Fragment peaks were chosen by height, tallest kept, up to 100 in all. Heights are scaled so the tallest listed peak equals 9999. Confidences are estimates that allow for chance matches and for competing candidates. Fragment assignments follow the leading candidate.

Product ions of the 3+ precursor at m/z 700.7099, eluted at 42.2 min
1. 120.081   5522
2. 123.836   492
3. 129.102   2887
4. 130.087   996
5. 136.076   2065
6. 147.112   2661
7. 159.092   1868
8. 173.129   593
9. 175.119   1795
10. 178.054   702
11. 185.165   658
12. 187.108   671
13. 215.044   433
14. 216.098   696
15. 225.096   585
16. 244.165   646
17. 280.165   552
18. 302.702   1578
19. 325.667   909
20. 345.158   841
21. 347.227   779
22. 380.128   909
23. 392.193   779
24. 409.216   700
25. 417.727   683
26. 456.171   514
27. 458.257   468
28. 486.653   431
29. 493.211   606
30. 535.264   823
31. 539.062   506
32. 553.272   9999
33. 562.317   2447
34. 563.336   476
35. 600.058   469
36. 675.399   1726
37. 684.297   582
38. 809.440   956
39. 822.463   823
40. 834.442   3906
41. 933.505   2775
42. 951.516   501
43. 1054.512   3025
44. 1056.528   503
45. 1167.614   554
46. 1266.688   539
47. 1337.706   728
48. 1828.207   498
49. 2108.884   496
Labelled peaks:
553.272: b5
120.081: immonium F
834.442: b8
1054.512: y9
129.102: y1-H2O
933.505: b9
147.112: y1
562.317: y5
675.399: y6
130.087: y1-NH3
325.667: b6(2+)
380.128: int CEF
822.463: y7
535.264: b5-H2O
347.227: y3
1337.706: y12
409.216: b8-NH3(2+)
216.098: int TN
417.727: b8(2+)
493.211: int LCEF
225.096: b2
1167.614: y10
1266.688: y11
951.516: y8
458.257: y4-NH3
Best candidate: HSITNPLAVLCEFISQSIK, probability 99%
Modified residues: none; Monoisotopic mass: 2099.1085 Da; Share of listed intensity explained: 71%; Bond coverage: 13 of 18; Protein match: Apolipoprotein B-100 (APOB, P04114); Location: 3184-3202; Species: Homo sapiens; Precursor neutral mass: 2099.108 Da

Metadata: Origin (species): Homo sapiens. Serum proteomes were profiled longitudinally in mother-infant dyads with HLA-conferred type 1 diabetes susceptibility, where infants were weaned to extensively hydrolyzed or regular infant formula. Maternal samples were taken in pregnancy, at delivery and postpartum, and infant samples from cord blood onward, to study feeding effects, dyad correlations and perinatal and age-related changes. Conditions of this sample: material: serum; clinical group: HLA-conferred type 1 diabetes risk. The digest was prepared with trypsin. The mass spectrometer used was Q Exactive HF, with HCD as the fragmentation method.